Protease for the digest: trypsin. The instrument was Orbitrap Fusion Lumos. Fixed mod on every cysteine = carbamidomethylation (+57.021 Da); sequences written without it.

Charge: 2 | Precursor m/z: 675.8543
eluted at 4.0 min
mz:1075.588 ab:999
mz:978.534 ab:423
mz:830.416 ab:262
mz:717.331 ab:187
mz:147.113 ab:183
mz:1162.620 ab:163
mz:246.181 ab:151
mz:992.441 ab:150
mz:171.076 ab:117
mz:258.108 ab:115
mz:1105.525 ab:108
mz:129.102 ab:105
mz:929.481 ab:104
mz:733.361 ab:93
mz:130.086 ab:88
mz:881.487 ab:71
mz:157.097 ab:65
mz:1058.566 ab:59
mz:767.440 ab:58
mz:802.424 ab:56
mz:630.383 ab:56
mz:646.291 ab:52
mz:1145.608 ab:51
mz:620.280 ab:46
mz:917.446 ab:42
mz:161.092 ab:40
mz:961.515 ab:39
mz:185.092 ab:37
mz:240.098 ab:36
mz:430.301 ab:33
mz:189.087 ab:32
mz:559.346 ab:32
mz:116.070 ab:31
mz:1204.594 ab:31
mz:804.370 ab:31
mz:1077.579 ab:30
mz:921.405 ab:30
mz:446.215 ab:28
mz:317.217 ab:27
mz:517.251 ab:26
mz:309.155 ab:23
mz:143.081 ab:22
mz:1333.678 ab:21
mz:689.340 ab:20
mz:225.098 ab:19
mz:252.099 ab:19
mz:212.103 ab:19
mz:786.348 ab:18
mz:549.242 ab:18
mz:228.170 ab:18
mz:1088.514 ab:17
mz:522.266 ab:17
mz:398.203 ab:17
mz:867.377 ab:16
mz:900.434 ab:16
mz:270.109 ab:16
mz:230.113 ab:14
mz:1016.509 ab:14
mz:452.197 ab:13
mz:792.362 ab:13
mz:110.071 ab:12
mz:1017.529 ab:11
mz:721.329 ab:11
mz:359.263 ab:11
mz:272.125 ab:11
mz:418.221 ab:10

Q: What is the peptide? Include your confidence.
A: STSPPNHAEAIVK
Certainty: 0.99
Alternative assignments: n/a

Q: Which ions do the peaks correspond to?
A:
110.07 imm. H
129.10 y1-H2O
130.09 y1-NH3
147.11 y1
157.10 internal SP-CO
161.09 a2
171.08 b2-H2O
185.09 internal SP
189.09 b2
212.10 internal PN
228.17 y2-H2O
246.18 y2
258.11 b3-H2O
272.13 internal AEA
309.16 internal PPN
359.26 y3
430.30 y4
446.22 internal PPNH
452.20 b9-H2O^2
517.25 internal PPNHA
549.24 internal PNHAE
559.35 y5
620.28 internal PNHAEA
630.38 y6
646.29 internal PPNHAE
721.33 b7
767.44 y7
792.36 b8
881.49 y8
921.41 b9
961.52 y9-NH3
978.53 y9
992.44 b10
1058.57 y10-NH3
1075.59 y10
1105.53 b11
1162.62 y11
1204.59 b12

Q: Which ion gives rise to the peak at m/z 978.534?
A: m/z 978.534 is identified as y9, representing the last 9 residues (PNHAEAIVK), charge 1+.

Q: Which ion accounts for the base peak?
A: Identity of m/z 1075.588: y10 - the last 10 residues (PPNHAEAIVK), charge 1+.